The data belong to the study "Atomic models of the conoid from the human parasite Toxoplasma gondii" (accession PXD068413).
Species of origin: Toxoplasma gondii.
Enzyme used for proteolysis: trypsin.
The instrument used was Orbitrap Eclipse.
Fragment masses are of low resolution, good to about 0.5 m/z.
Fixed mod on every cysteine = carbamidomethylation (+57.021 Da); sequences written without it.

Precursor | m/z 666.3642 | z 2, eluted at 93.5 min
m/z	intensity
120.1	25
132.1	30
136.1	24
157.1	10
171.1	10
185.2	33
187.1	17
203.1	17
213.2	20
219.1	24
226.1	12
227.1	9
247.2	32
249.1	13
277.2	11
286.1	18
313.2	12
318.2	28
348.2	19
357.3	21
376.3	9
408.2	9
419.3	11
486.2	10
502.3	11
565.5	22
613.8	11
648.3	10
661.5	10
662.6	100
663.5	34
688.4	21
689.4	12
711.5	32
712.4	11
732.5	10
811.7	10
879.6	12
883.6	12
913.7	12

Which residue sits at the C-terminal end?
That is leucine or isoleucine (L/I).

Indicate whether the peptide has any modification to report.
No.

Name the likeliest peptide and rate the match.
VFATPQSLGLDAI
Match probability: 99%

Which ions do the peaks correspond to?
120.1 [imm F], 132.1 [y1], 185.2 [y2-H2O], 203.1 [y2], 219.1 [a2], 247.2 [b2], 318.2 [y3 or b3], 419.3 [b4], 688.4 [y7], 689.4 [y7 M+1], 883.6 [b9-H2O], 913.7 [y9]

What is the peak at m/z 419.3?
m/z 419.3 is identified as b4, representing the first 4 residues (VFAT), charge 1+.

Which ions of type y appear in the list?
y1, y2, y7 and y9.

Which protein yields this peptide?
D-3-phosphoglycerate dehydrogenase (TGME49_239820, A0A125YMY9), residues 592 to 604.